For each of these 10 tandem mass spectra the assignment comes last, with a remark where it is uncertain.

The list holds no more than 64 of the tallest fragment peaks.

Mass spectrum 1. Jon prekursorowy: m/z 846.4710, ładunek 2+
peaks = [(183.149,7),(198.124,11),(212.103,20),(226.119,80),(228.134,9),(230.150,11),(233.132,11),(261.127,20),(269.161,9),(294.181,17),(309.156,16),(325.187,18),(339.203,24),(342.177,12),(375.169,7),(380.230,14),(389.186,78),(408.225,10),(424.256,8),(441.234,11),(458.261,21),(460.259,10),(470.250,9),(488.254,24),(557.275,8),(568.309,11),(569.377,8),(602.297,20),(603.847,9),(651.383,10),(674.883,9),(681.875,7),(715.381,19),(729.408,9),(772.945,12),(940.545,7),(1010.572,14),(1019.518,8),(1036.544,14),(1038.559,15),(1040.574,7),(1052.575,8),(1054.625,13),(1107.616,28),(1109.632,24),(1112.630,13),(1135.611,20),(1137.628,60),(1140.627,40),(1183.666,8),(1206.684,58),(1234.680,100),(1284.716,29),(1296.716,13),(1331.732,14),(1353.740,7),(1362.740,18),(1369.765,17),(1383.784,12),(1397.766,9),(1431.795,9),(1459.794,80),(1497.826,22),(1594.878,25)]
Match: PPNVTEIREVVPQIT
Confidence in the match: 0.90
Calculated monoisotopic mass: 1690.9254 Da; Precursor mass error: +1.2 ppm; Share of listed intensity explained: 45%; Order not shown by the fragments: I7-E9, I14-T15
Peak annotations: y4+ = 458.261; y9+ = 1054.625; y10+ = 1183.666; y11+ = 1284.716; y12+ = 1383.784; y13+ = 1497.826; y14+ = 1594.878; b3+ = 309.156; b4+ = 408.225; b9+ = 1036.544; b10+ = 1135.611; b10++ = 568.309; b11+ = 1234.680; b12+ = 1331.732; b13+ = 1459.794; y4-NH3+ = 441.234; b9-NH3+ = 1019.518; a4+ = 380.230; a10+ = 1107.616; a11+ = 1206.684; a13+ = 1431.795; internal VPQ = 325.187; internal PQI = 339.203; internal VVPQ = 424.256

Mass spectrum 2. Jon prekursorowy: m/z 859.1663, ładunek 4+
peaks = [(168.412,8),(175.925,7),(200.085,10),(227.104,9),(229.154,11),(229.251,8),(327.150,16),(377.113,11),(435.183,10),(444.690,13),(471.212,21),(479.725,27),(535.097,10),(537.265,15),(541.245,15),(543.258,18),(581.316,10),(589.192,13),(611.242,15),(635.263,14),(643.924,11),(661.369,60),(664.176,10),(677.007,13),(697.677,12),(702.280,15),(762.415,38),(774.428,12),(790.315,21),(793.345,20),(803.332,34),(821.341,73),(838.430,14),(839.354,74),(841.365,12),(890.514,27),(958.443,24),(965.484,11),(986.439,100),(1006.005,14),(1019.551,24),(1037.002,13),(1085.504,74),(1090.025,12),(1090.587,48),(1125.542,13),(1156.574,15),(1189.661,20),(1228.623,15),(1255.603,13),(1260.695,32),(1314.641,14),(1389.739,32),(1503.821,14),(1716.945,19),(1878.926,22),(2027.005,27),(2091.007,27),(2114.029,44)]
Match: MDRESNGPVVVASPDGGM[+15.9949]DIEAVAEKTPERIF isolated at M+1
Confidence in the match: 0.90
Calculated monoisotopic mass: 3431.6337 Da; Share of listed intensity explained: 54%; Order not shown by the fragments: M1-G7, P8-V9, V11-A12, P14-D15, G16-I20, P28-F32
Peak annotations: y5+ = 661.369; y6+ = 762.415; y7+ = 890.514; y8+ = 1019.551; y9+ = 1090.587; y10+ = 1189.661; y11+ = 1260.695; y12+ = 1389.739; y17+ = 1878.926; y19+ = 2091.007; y19+++ = 697.677; b7+ = 790.315; b9+ = 986.439; b10+ = 1085.504; b10++ = 543.258; b12+ = 1255.603; y19-CH4SO+ = 2027.005; y19-H2O++ = 1037.002; y20-CH4SO+ = 2114.029; b8-H2O++ = 435.183; a9+ = 958.443; internal PE = 227.104; internal DGGM[+15.9949] = 377.113; internal PDGGM[+15.9949]D = 589.192

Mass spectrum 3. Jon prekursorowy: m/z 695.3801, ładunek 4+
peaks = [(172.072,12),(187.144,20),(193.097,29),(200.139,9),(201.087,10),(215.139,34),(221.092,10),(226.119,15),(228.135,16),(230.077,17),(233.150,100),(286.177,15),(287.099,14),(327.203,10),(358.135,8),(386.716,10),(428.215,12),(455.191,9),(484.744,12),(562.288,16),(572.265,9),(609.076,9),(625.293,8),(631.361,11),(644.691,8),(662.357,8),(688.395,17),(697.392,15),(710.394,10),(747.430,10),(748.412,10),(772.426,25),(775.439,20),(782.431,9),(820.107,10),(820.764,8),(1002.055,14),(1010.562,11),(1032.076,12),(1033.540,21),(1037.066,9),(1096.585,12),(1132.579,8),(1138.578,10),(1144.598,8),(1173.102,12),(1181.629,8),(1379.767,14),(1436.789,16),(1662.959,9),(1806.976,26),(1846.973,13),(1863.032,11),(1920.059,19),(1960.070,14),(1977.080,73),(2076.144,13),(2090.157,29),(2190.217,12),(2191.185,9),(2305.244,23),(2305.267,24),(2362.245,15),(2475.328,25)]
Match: IGPQNDQEKKIGKIIAENLVDNGATL
Confidence in the match: 0.90
Calculated monoisotopic mass: 2777.4923 Da; Precursor mass error: -0.4 ppm; Share of listed intensity explained: 44%; Order not shown by the fragments: I1-D6, Q7-K10, I11-K13, A16-E17, V20-G23, T25-L26
Peak annotations: y2+ = 233.150; b6+ = 625.293; b10+ = 1138.578; b13+ = 1436.789; b14++ = 775.439; b15+ = 1662.959; b17+ = 1863.032; b18+ = 1977.080; b19+ = 2090.157; b19+++ = 697.392; b23+ = 2475.328; y2-H2O+ = 215.139; y3-H2O+ = 286.177; y6-H2O+ = 572.265; b18-NH3+ = 1960.070; b19-NH3++ = 1037.066; internal DNG = 287.099; internal NLV = 327.203; internal QND = 358.135; internal IAEN = 428.215; internal PQND = 455.191

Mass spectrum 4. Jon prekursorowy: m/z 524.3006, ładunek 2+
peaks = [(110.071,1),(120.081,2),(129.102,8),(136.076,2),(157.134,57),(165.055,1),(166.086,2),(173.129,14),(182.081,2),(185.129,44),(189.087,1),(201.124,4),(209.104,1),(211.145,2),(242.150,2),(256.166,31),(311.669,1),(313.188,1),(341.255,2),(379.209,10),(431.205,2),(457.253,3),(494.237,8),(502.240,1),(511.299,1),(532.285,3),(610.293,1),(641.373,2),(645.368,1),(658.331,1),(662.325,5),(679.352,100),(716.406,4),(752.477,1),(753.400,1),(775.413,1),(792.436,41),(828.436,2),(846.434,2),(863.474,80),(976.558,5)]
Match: AIAIGKDRGF
Confidence in the match: 0.99
Calculated monoisotopic mass: 1046.5873 Da; Precursor mass error: -0.6 ppm; Share of listed intensity explained: 86%; Order not shown by the fragments: R8-G9
Peak annotations: y1+ = 166.086; y3+ = 379.209; y4+ = 494.237; y5++ = 311.669; y6+ = 679.352; y7+ = 792.436; y8+ = 863.474; y9+ = 976.558; b2+ = 185.129; b3+ = 256.166; y6-NH3+ = 662.325; y7-NH3+ = 775.413; a2+ = 157.134; internal AIG = 242.150; internal GKDR = 457.253; imm(F) = 120.081

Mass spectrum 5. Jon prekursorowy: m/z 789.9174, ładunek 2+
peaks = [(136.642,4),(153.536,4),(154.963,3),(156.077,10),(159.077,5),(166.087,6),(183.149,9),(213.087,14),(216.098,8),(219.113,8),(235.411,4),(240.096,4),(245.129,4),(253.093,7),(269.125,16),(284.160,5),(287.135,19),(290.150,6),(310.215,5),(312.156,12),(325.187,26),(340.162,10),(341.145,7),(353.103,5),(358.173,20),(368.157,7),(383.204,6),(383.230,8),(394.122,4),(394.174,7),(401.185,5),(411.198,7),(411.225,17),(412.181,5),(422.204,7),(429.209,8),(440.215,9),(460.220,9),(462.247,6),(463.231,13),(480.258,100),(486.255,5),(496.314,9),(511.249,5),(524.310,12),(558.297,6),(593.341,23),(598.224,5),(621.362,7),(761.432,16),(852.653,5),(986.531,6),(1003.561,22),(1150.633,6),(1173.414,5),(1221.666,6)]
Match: ASQAAFPDVVLPINH
Confidence in the match: 0.99
Calculated monoisotopic mass: 1577.8202 Da; Precursor mass error: +0.0 ppm; Share of listed intensity explained: 73%; Order not shown by the fragments: A1-S2, P7-V10, I13-N14
Peak annotations: y1+ = 156.077; y3+ = 383.204; y4+ = 480.258; y5+ = 593.341; y9+ = 1003.561; y10+ = 1150.633; y11+ = 1221.666; b2+ = 159.077; b3+ = 287.135; b4+ = 358.173; b5+ = 429.209; y2-NH3+ = 253.093; y4-H2O+ = 462.247; y4-NH3+ = 463.231; y9-NH3+ = 986.531; b3-H2O+ = 269.125; b4-H2O+ = 340.162; b4-NH3+ = 341.145; b5-H2O+ = 411.198; b5-NH3+ = 412.181; internal PD = 213.087; internal SQ = 216.098; internal AF = 219.113; internal FP = 245.129; internal AAF = 290.150; internal VLP = 310.215; internal PDV = 312.156; internal PIN = 325.187; internal PDVV = 411.225; internal PDVVL = 524.310; internal PDVVLP = 621.362

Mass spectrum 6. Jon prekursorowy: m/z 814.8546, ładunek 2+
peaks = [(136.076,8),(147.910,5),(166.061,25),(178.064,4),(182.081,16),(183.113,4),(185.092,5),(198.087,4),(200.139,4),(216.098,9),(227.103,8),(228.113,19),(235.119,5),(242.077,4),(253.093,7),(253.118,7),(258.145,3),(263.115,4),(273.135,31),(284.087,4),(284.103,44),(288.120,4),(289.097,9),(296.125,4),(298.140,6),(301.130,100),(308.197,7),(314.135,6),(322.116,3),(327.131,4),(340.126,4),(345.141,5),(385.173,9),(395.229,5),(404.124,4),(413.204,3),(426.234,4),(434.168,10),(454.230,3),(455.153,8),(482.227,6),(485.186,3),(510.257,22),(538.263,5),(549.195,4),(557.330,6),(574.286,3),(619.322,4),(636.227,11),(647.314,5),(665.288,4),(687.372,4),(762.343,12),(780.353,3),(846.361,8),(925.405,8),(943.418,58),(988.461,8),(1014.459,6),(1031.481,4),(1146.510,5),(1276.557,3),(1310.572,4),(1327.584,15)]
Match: YHPSEAPPISDHDY isolated at M+1
Confidence in the match: 0.99
Calculated monoisotopic mass: 1626.6951 Da; Share of listed intensity explained: 62%; Order not shown by the fragments: Y1-H2, P3-E5, P8-I9, H12-D13
Peak annotations: y1+ = 182.081; y3+ = 434.168; y4+ = 549.195; y5+ = 636.227; y7+ = 846.361; y8+ = 943.418; y9+ = 1014.459; y12+ = 1327.584; b2+ = 301.130; y8-H2O+ = 925.405; a2+ = 273.135; internal PS = 185.092; internal HP = 235.119; internal DH = 253.093; internal SEA = 288.120; internal PSE-H2O = 296.125; internal EAP = 298.140; internal PPI = 308.197; internal PSE = 314.135; internal SDH-H2O = 322.116; internal SDH = 340.126; internal PSEA = 385.173; internal PPIS = 395.229; internal PISD = 413.204; internal SDHD = 455.153; internal PSEAP = 482.227; internal PPISD = 510.257; internal PPISDH = 647.314; internal PISDHD = 665.288; imm(Y) = 136.076

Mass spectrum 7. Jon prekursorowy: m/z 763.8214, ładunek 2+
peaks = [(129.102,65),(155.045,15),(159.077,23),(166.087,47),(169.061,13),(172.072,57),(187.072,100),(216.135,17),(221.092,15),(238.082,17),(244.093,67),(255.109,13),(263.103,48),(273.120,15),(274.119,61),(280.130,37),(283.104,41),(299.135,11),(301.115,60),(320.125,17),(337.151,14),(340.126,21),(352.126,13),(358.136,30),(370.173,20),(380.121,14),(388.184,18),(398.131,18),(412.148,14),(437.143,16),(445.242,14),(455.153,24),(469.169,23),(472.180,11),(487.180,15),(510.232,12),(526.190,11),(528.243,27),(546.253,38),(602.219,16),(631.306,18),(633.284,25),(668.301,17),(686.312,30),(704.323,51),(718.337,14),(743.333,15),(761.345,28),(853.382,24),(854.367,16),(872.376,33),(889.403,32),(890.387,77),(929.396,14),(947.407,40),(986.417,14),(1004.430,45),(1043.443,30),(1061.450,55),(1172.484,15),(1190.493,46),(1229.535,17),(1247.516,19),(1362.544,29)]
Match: GN[+0.9840]SKGTSAGEGGGEGNF
Confidence in the match: 0.55
Peak annotations: y1+ = 166.087; y2+ = 280.130; y3+ = 337.151; b4+ = 388.184; b6+ = 546.253; b7+ = 633.284; b8+ = 704.323; b9+ = 761.345; b10+ = 890.387; b11+ = 947.407; b12+ = 1004.430; b13+ = 1061.450; b14+ = 1190.493; b15+ = 1247.516; y2-NH3+ = 263.103; y3-NH3+ = 320.125; b2-H2O+ = 155.045; b4-H2O+ = 370.173; b6-H2O+ = 528.243; b8-H2O+ = 686.312; b9-H2O+ = 743.333; b10-H2O+ = 872.376; b11-H2O+ = 929.396; b12-H2O+ = 986.417; b13-H2O+ = 1043.443; b14-H2O+ = 1172.484; internal GT = 159.077; internal GE-H2O = 169.061; internal GN = 172.072; internal GE = 187.072; internal SK = 216.135; internal GEG = 244.093; internal EGN-H2O = 283.104; internal EGN = 301.115; internal GEGN = 358.136

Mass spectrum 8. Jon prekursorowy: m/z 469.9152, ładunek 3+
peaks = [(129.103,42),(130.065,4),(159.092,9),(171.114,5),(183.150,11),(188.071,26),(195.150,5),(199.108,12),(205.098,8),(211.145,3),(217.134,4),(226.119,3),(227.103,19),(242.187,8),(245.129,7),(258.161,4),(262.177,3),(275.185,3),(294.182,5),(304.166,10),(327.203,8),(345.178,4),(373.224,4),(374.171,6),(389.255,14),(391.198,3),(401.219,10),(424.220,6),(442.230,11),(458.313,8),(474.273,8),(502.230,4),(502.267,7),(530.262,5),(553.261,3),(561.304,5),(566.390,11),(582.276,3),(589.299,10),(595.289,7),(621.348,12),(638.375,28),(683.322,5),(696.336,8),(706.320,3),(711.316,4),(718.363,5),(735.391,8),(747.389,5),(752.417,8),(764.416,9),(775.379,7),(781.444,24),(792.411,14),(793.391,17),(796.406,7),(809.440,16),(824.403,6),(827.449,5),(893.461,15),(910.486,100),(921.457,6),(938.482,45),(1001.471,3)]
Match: IKFPEPTKDFW
Confidence in the match: 0.90
Calculated monoisotopic mass: 1406.7234 Da; Precursor mass error: +0.2 ppm; Share of listed intensity explained: 12%; Order not shown by the fragments: I1-K2, P4-E5, K8-F10
Peak annotations: y1+ = 205.098; y4+ = 595.289; y5+ = 696.336; y6+ = 793.391; b2+ = 242.187; b3+ = 389.255; y6-H2O+ = 775.379; y8-H2O+ = 1001.471; imm(W) = 159.092

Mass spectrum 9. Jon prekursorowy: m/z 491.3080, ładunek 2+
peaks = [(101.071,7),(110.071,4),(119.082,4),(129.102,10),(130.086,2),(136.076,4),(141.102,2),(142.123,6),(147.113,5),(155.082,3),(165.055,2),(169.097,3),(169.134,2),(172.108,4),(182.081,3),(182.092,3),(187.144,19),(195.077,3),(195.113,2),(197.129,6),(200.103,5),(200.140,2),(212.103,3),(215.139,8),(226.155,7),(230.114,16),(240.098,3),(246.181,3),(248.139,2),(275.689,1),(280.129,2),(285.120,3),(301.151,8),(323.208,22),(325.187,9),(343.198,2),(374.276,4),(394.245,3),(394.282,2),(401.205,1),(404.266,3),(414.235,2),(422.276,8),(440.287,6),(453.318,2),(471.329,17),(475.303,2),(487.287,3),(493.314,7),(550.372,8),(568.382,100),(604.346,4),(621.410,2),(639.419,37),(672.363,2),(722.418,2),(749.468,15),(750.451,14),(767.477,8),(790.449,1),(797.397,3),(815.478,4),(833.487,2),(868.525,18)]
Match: ITQAPPKVK
Confidence in the match: 0.99
Calculated monoisotopic mass: 980.6019 Da; Precursor mass error: -0.4 ppm; Share of listed intensity explained: 76%; Order not shown by the fragments: none
Peak annotations: y1+ = 147.113; y2+ = 246.181; y3+ = 374.276; y4+ = 471.329; y5+ = 568.382; y6+ = 639.419; y7+ = 767.477; y8+ = 868.525; b2+ = 215.139; b3+ = 343.198; b4+ = 414.235; y1-H2O+ = 129.102; y1-NH3+ = 130.086; y4-H2O+ = 453.318; y7-NH3+ = 750.451; b2-H2O+ = 197.129; b3-H2O+ = 325.187; a2+ = 187.144; internal AP-CO = 141.102; internal AP = 169.097; internal QA-CO = 172.108; internal PP = 195.113; internal QA = 200.103; internal TQ-H2O = 212.103; internal PK = 226.155; internal TQ = 230.114; internal TQA = 301.151; internal PPK = 323.208; internal APPK = 394.245; internal PPKV = 422.276; imm(Q) = 101.071

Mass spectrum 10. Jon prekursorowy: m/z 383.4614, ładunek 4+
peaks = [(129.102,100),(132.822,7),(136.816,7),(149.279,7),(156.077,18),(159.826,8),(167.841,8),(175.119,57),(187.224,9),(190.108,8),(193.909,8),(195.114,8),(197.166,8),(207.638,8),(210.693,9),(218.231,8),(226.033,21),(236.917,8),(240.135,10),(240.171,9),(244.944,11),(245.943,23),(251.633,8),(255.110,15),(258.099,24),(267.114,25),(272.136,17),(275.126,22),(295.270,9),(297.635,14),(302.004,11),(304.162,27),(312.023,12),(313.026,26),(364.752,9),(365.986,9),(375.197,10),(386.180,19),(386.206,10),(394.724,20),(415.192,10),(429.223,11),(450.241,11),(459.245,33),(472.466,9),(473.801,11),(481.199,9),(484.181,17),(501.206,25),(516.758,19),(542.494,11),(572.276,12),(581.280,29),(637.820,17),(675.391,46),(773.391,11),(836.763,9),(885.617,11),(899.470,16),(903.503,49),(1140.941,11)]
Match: KKIEDEKRAEER
Confidence in the match: 0.99
Calculated monoisotopic mass: 1529.8162 Da; Precursor mass error: +0.2 ppm; Share of listed intensity explained: 36%; Order not shown by the fragments: K7-E10
Peak annotations: y1+ = 175.119; y2+ = 304.162; y6++ = 394.724; y7++ = 459.245; y8++ = 516.758; y9++ = 581.280; y10++ = 637.820; b2++ = 129.102; y3-H2O+ = 415.192; y6-NH3++ = 386.206; y7-H2O+ = 899.470; y7-H2O++ = 450.241; y9-H2O++ = 572.276; b2-NH3+ = 240.171

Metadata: The sample was sourced from Caenorhabditis elegans. Meiotic nuclei isolated from young adults; anti-HA immunoprecipitation of SYP-4::HA, SDS-PAGE, in-gel trypsin or chymotrypsin digestion; nanoLC C18 (HSS T3) coupled to Orbitrap Fusion Lumos, positive mode, data-dependent MS/MS; Mascot search with phospho (STY). Digestion enzyme: chymotrypsin.